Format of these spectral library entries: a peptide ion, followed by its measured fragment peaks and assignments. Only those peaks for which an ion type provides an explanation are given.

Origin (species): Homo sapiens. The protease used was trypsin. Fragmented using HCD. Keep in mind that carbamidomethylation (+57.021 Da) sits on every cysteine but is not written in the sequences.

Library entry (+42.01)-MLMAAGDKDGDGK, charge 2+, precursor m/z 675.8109
129.10	13	y1-H2O
130.09	3	y1-NH3
146.06	3	a1
147.11	4	y1
174.06	3	b1
187.11	2	y2-NH3
204.14	27	y2
217.14	11	internal LM-CO
245.13	3	internal LM
274.12	3	internal MAA
287.14	100	b2
316.17	3	internal LMA
376.18	13	y4
390.19	3	a3
418.19	46	b3
431.70	4	y9²⁺
467.22	17	y10²⁺
489.22	25	b4
491.22	13	y5
532.74	26	y11²⁺
580.28	3	y12-H2O²⁺
619.31	23	y6
667.30	3	prec-NH3²⁺
734.34	3	y7
773.35	4	y8-H2O
791.36	48	y8
844.38	5	y9-H2O
862.40	58	y9
915.43	5	y10-H2O
933.44	78	y10
975.44	8	b9
1064.47	33	y11
1147.48	13	b11
ID confidence: very high